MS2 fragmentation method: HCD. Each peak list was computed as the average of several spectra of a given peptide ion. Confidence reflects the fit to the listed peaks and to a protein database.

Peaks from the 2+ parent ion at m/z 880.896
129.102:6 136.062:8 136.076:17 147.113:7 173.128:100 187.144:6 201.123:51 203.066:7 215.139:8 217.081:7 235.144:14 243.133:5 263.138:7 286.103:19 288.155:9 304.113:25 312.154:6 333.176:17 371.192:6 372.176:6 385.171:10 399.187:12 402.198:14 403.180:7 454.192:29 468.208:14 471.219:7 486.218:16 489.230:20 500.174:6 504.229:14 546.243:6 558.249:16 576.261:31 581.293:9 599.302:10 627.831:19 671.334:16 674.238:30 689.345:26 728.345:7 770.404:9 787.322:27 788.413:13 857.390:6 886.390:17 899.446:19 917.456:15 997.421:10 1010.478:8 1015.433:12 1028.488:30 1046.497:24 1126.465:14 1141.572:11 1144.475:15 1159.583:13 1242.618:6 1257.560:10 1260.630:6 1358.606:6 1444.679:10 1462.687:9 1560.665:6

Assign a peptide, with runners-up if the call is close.
SLSDTLEEVLSSS[Phospho]GEK
Conf.: secure

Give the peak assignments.
y1 at 147.113; y3 at 333.176; y4 at 500.174; y6 at 674.238; y7 at 787.322; y8 at 886.390; y9 at 1015.433; y10 at 1144.475; y11 at 1257.560; y12 at 1358.606; y14 at 1560.665; b2 at 201.123; b3 at 288.155; b4 at 403.180; b5 at 504.229; y1-18 at 129.102; y4-98 at 402.198; y5-98 at 489.230; y6-98 at 576.261; y7-98 at 689.345; y8-98 at 788.413; y9-98 at 917.456; y9-18 at 997.421; y10-98 at 1046.497; y10-18 at 1126.465; y11-98 at 1159.583; y12-98 at 1260.630; y14-98 at 1462.687; b4-18 at 385.171; b5-18 at 486.218; b6-18 at 599.302; b7-18 at 728.345; b8-18 at 857.390; a2 at 173.128; internal-TL-28 at 187.144; internal-SD at 203.066; internal-TL at 215.139; internal-DT at 217.081; internal-LE at 243.133; internal-SDT-18 at 286.103; internal-SDT at 304.113; internal-LEE at 372.176

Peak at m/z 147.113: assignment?
The peak at m/z 147.113 is assigned to y1, which represents the last residue (K), charge 1+.

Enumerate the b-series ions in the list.
b2, b3, b4 and b5.

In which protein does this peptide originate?
Uncharacterized protein YqjD (yqjD, P64581), residues 16 to 31.

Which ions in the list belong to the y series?
y1, y3, y4, y6, y7, y8, y9, y10, y11, y12 and y14.